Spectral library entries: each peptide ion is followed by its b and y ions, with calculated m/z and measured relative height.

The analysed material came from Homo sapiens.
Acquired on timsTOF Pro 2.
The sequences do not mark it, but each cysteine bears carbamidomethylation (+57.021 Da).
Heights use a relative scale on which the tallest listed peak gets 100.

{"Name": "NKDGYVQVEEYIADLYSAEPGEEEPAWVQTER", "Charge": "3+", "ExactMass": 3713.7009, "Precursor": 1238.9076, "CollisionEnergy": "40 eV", "productMz": [533.2678, 632.3362, 677.3253, 764.3574, 805.3839, 818.4155, 828.8787, 889.4526, 907.9132, 986.5054, 989.4449, 994.4678, 1029.9863, 1033.4949, 1045.9869, 1094.5077, 1115.5480, 1139.0189, 1236.0660, 1277.0927, 1300.5874, 1325.6008, 1365.1086, 1509.7220, 1527.7074, 1542.1932, 1569.2329, 1591.7275, 1656.7500], "height": [51, 14, 37, 94, 33, 11, 100, 63, 48, 26, 93, 34, 72, 14, 53, 44, 11, 13, 31, 60, 24, 47, 29, 39, 62, 13, 92, 26, 11], "ann": ["y4", "y5", "b6", "y13++", "b7", "y6", "y14++", "y7", "y16++", "y8", "y17++", "b17++", "b18++", "b9", "y18++", "b19++", "y9", "y20++", "b22++", "y22++", "b23++", "b11", "b24++", "b13", "y13", "b27++", "y27++", "b28++", "y14"]}

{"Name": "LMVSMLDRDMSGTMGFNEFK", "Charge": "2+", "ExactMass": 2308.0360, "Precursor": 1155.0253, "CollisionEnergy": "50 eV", "productMz": [423.2238, 537.2667, 741.3566, 872.3971, 1061.5118, 1192.5522, 1568.6940], "height": [17, 78, 72, 43, 100, 19, 81], "ann": ["y3", "y4", "y6", "y7", "b9", "b10", "b14"]}

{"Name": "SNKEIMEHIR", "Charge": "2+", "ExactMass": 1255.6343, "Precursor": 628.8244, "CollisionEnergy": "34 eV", "productMz": [288.2030, 425.2619, 459.2198, 554.3045, 685.3450, 798.4291, 927.4717, 1055.5667], "height": [23, 11, 31, 100, 61, 41, 24, 35], "ann": ["y2", "y3", "b4", "y4", "y5", "y6", "y7", "y8"]}

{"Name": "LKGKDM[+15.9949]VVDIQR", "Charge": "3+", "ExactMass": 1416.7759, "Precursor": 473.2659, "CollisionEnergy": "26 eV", "productMz": [303.1775, 345.1862, 394.7204, 416.2616, 531.2885, 542.3297, 558.3101, 560.2950, 588.8057, 622.3394, 630.3569, 652.8532, 689.3651, 729.4254, 788.4335, 876.4608, 991.4877], "height": [47, 25, 89, 78, 100, 54, 88, 59, 77, 46, 58, 64, 31, 35, 30, 17, 12], "ann": ["y2", "b6++", "b7++", "y3", "y4", "b5", "b10++", "y9++", "y10++", "b11++", "y5", "y11++", "b6", "y6", "b7", "y7", "y8"]}

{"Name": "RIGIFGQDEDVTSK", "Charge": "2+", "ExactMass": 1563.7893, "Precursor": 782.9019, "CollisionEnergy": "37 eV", "productMz": [234.1448, 335.1925, 434.2609, 440.2980, 549.2878, 587.3664, 644.3879, 678.3304, 772.4464, 793.3574, 887.4734, 978.4374, 1016.5160, 1125.5059, 1131.5430, 1230.6113, 1331.6591, 1408.6954, 1418.6910], "height": [83, 100, 71, 16, 95, 74, 34, 33, 14, 64, 30, 43, 75, 68, 62, 63, 29, 17, 62], "ann": ["y2", "y3", "y4", "b4", "y5", "b5", "b6", "y6", "b7", "y7", "b8", "y9", "b9", "y10", "b10", "b11", "b12", "y13", "b13"]}

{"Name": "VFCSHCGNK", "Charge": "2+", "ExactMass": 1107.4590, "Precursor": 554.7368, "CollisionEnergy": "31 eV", "productMz": [478.2079, 615.2668, 702.2988, 862.3294, 1009.3978], "height": [18, 68, 100, 95, 77], "ann": ["y4", "y5", "y6", "y7", "y8"]}

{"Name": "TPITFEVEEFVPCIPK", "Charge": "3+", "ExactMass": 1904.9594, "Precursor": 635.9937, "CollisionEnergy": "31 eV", "productMz": [614.3331, 689.3505, 713.4015, 788.4189, 1046.5040], "height": [86, 100, 47, 30, 84], "ann": ["y5", "b6", "y6", "b7", "b9"]}

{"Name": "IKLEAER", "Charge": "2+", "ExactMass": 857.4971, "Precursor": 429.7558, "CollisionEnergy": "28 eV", "productMz": [242.1863, 304.1616, 504.2412, 617.3253, 745.4203], "height": [28, 29, 100, 27, 7], "ann": ["b2", "y2", "y4", "y5", "y6"]}

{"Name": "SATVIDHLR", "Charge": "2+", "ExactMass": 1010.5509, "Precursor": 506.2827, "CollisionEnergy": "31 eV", "productMz": [260.1241, 288.2030, 425.2619, 540.2889, 653.3729, 752.4413, 853.4890], "height": [46, 39, 79, 49, 100, 57, 50], "ann": ["b3", "y2", "y3", "y4", "y5", "y6", "y7"]}

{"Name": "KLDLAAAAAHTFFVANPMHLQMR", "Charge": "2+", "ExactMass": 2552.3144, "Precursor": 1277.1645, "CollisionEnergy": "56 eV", "productMz": [547.3021, 612.3715, 683.4086, 825.4829, 912.4542, 962.5418, 1026.4972, 1343.6711, 1357.7263, 1591.7872], "height": [15, 33, 15, 100, 38, 80, 55, 32, 18, 55], "ann": ["y4", "b6", "b7", "b9", "y7", "b10", "y8", "y11", "b13", "y13"]}

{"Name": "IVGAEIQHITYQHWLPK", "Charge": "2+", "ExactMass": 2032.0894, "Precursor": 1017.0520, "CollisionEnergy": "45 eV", "productMz": [470.2609, 543.3289, 583.3450, 680.3879, 711.4036, 808.4464, 1185.6415, 1322.7004], "height": [74, 15, 83, 32, 35, 100, 15, 29], "ann": ["b5", "y4", "b6", "y5", "b7", "y6", "y9", "y10"]}